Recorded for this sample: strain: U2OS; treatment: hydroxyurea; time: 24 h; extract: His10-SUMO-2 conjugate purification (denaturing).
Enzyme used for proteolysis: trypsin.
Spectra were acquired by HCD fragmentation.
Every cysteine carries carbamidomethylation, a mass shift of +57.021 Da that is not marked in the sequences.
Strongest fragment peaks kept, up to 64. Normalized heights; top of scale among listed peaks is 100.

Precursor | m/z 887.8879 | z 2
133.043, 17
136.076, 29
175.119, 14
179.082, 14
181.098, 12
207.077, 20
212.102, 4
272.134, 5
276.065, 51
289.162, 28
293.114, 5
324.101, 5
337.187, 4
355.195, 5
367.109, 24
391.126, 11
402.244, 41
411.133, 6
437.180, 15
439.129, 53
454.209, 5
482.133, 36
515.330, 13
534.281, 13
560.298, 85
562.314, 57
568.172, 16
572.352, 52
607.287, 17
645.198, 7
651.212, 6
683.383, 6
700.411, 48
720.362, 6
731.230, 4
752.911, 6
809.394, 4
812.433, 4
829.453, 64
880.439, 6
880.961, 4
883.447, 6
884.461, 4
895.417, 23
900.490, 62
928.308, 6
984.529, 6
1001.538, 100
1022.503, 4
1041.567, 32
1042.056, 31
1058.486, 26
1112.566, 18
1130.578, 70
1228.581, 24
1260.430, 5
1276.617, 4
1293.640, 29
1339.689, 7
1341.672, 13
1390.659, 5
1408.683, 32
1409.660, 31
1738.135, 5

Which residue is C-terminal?
R (arginine).

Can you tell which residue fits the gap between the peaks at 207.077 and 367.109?
A difference of 160.032 is observed; it matches cysteine (C) with carbamidomethylation, residue mass 160.031.

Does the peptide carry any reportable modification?
Yes. Modification entry: carbamylation on the N-terminus.

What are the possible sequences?
1) [+43.0058]-YCDYETAEQGLLNR (confident, 99%)

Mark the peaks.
[(133.04, "C(cam) immonium"), (136.08, "Y immonium"), (175.12, "y(1)"), (179.08, "a(1)"), (207.08, "b(1)"), (272.13, "y(2)-NH3"), (276.07, "int(CD)"), (289.16, "y(2)"), (293.11, "int(YE)"), (367.11, "b(2)"), (402.24, "y(3)"), (439.13, "int(CDY)"), (482.13, "b(3)"), (515.33, "y(4)"), (568.17, "int(CDYE)"), (572.35, "y(5)"), (645.20, "b(4)"), (683.38, "y(6)-NH3"), (700.41, "y(6)"), (812.43, "y(7)-NH3"), (829.45, "y(7)"), (900.49, "y(8)"), (928.31, "b(7)-H2O"), (1001.54, "y(9)"), (1112.57, "y(10)-H2O"), (1130.58, "y(10)"), (1276.62, "y(11)-NH3"), (1293.64, "y(11)"), (1390.66, "y(12)-H2O"), (1408.68, "y(12)")]

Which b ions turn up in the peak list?
b1, b2, b3 and b4.

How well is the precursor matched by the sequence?
The computed m/z is 887.8887; the error is therefore -0.9 ppm.

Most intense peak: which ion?
The m/z 1001.538 peak is y(9), meaning the last 9 residues (TAEQGLLNR), charge 1+.